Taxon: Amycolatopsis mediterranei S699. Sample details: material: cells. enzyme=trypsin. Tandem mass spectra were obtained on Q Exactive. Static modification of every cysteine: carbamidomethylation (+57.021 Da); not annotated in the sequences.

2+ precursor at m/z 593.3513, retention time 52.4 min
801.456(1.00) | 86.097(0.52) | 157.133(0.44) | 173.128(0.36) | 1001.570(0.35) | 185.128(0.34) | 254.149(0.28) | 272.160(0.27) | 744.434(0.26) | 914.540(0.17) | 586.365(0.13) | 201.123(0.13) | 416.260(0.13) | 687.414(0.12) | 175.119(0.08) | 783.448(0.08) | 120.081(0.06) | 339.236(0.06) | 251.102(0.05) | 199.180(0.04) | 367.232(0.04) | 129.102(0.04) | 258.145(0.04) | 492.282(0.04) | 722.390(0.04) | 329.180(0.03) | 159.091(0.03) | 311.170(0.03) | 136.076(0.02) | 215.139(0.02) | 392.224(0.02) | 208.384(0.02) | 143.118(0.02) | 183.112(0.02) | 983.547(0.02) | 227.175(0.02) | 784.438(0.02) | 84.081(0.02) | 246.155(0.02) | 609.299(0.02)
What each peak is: imm. L/I = 86.097, a2 = 157.133, internal-LS-28 = 173.128, y1 = 175.119, internal-LS-18 = 183.112, b2 = 185.128, internal-LS = 201.123, y2 = 246.155, b3-18 = 254.149, internal-SLG = 258.145, b3 = 272.160, internal-LGGT = 329.180, b4-18 = 367.232, y9-18^2+ = 392.224, y4 = 416.260, y11-18^2+ = 492.282, y6 = 586.365, y7 = 687.414, y8 = 744.434, y9-18 = 783.448, y9 = 801.456, y10 = 914.540, y11 = 1001.570
Proposed peptide: ALSLGGTGLGLAR
How sure: almost certain, 99%
Runners-up: none
Modifications: none | Chemical formula: C51H92N16O16 | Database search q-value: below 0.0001 | From protein: Band 7 domain-containing protein (RAM_11790, A0A9R0NUF7) | Location: 461-473 | Taxon: Amycolatopsis mediterranei | Order not fixed by the main ion series: A1-L2, G8-L9, G10-L11